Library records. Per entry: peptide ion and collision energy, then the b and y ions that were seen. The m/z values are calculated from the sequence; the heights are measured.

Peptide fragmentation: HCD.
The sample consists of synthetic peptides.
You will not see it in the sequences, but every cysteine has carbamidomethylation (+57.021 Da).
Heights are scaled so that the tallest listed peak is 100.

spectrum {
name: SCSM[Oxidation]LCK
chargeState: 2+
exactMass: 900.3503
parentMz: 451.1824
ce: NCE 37
m/z 147.113 intensidad 30 <y1>
m/z 248.070 intensidad 27 <b2>
m/z 307.143 intensidad 100 <y2>
m/z 335.102 intensidad 6 <b3>
m/z 407.666 intensidad 1 <y6++>
m/z 420.228 intensidad 43 <y3>
m/z 482.137 intensidad 3 <b4>
m/z 567.263 intensidad 10 <y4>
m/z 654.295 intensidad 39 <y5>
m/z 814.326 intensidad 4 <y6>
}

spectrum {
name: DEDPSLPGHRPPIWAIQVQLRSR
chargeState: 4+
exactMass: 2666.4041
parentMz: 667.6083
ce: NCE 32
m/z 175.119 intensidad 5 <y1>
m/z 245.077 intensidad 25 <b2>
m/z 360.104 intensidad 12 <b3>
m/z 619.695 intensidad 3 <y15+++>
m/z 638.703 intensidad 4 <y16+++>
m/z 670.346 intensidad 3 <b18+++>
m/z 671.054 intensidad 94 <y17+++>
m/z 706.352 intensidad 5 <b13++>
m/z 708.748 intensidad 12 <y18+++>
m/z 737.759 intensidad 17 <y19+++>
m/z 770.110 intensidad 100 <y20+++>
m/z 782.460 intensidad 7 <y13++>
m/z 808.452 intensidad 22 <y21+++>
m/z 1006.077 intensidad 3 <y17++>
}

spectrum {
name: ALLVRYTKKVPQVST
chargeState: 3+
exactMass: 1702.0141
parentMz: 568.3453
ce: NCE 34
m/z 120.066 intensidad 86 <y1>
m/z 185.128 intensidad 82 <b2>
m/z 207.098 intensidad 94 <y2>
m/z 298.213 intensidad 18 <b3>
m/z 306.166 intensidad 3 <y3>
m/z 397.281 intensidad 2 <b4>
m/z 531.277 intensidad 29 <y5>
m/z 537.345 intensidad 21 <b9++>
m/z 553.382 intensidad 9 <b5>
m/z 586.879 intensidad 57 <b10++>
m/z 635.406 intensidad 16 <b11++>
m/z 699.435 intensidad 100 <b12++>
m/z 703.412 intensidad 17 <y12++>
m/z 716.445 intensidad 8 <b6>
m/z 748.969 intensidad 67 <b13++>
m/z 758.441 intensidad 4 <y7>
m/z 759.954 intensidad 67 <y13++>
m/z 792.485 intensidad 14 <b14++>
m/z 816.496 intensidad 8 <y14++>
m/z 817.493 intensidad 13 <b7>
m/z 945.588 intensidad 21 <b8>
m/z 1073.683 intensidad 17 <b9>
m/z 1172.751 intensidad 25 <b10>
}

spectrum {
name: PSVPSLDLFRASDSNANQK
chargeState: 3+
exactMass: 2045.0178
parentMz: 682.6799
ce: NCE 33
m/z 147.113 intensidad 7 <y1>
m/z 185.092 intensidad 59 <b2>
m/z 195.111 intensidad 1 <y3++>
m/z 275.171 intensidad 6 <y2>
m/z 284.160 intensidad 14 <b3>
m/z 389.214 intensidad 8 <y3>
m/z 460.251 intensidad 3 <y4>
m/z 574.294 intensidad 2 <y5>
m/z 619.300 intensidad 1 <y11++>
m/z 661.326 intensidad 12 <y6>
m/z 675.842 intensidad 7 <y12++>
m/z 696.356 intensidad 2 <b7>
m/z 733.355 intensidad 5 <y13++>
m/z 789.897 intensidad 4 <y14++>
m/z 833.413 intensidad 11 <y15++>
m/z 863.385 intensidad 1 <y8>
m/z 881.940 intensidad 100 <y16++>
m/z 931.474 intensidad 7 <y17++>
m/z 934.422 intensidad 2 <y9>
m/z 974.990 intensidad 10 <y18++>
m/z 1090.524 intensidad 1 <y10>
m/z 1237.592 intensidad 1 <y11>
m/z 1350.676 intensidad 1 <y12>
}

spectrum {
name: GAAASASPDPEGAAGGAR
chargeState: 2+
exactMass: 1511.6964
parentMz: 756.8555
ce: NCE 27
m/z 175.119 intensidad 2 <y1>
m/z 200.103 intensidad 15 <b3>
m/z 246.156 intensidad 1 <y2>
m/z 271.140 intensidad 11 <b4>
m/z 303.178 intensidad 1 <y3>
m/z 358.172 intensidad 17 <b5>
m/z 360.199 intensidad 5 <y4>
m/z 393.199 intensidad 2 <y9++>
m/z 429.209 intensidad 12 <b6>
m/z 431.236 intensidad 4 <y5>
m/z 450.712 intensidad 1 <y10++>
m/z 499.239 intensidad 15 <y11++>
m/z 502.273 intensidad 1 <y6>
m/z 516.241 intensidad 20 <b7>
m/z 542.755 intensidad 10 <y12++>
m/z 559.295 intensidad 5 <y7>
m/z 578.273 intensidad 1 <y13++>
m/z 613.294 intensidad 2 <b8>
m/z 621.789 intensidad 3 <y14++>
m/z 657.308 intensidad 5 <y15++>
m/z 692.826 intensidad 1 <y16++>
m/z 728.321 intensidad 2 <b9>
m/z 785.390 intensidad 45 <y9>
m/z 900.417 intensidad 5 <y10>
m/z 954.416 intensidad 1 <b11>
m/z 997.470 intensidad 100 <y11>
m/z 1011.438 intensidad 1 <b12>
m/z 1084.502 intensidad 47 <y12>
m/z 1153.512 intensidad 1 <b14>
m/z 1155.539 intensidad 19 <y13>
m/z 1242.571 intensidad 18 <y14>
m/z 1313.608 intensidad 2 <y15>
}

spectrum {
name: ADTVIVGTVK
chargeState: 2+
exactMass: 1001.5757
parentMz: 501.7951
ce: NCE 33
m/z 147.113 intensidad 9 <y1>
m/z 187.071 intensidad 20 <b2>
m/z 246.181 intensidad 8 <y2>
m/z 288.119 intensidad 23 <b3>
m/z 308.705 intensidad 1 <y6++>
m/z 347.229 intensidad 6 <y3>
m/z 358.239 intensidad 1 <y7++>
m/z 387.187 intensidad 5 <b4>
m/z 404.250 intensidad 28 <y4>
m/z 500.271 intensidad 2 <b5>
m/z 503.319 intensidad 42 <y5>
m/z 616.403 intensidad 100 <y6>
m/z 715.471 intensidad 25 <y7>
m/z 816.519 intensidad 18 <y8>
m/z 931.546 intensidad 4 <y9>
}

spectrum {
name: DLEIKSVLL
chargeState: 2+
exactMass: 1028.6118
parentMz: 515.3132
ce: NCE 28
m/z 132.102 intensidad 100 <y1>
m/z 229.118 intensidad 74 <b2>
m/z 245.186 intensidad 38 <y2>
m/z 358.161 intensidad 49 <b3>
m/z 431.286 intensidad 2 <y4>
m/z 449.766 intensidad 2 <b8++>
m/z 457.800 intensidad 2 <y8++>
m/z 471.245 intensidad 20 <b4>
m/z 559.381 intensidad 35 <y5>
m/z 599.340 intensidad 7 <b5>
m/z 672.465 intensidad 54 <y6>
m/z 686.372 intensidad 13 <b6>
m/z 785.440 intensidad 53 <b7>
m/z 801.508 intensidad 85 <y7>
m/z 898.524 intensidad 36 <b8>
}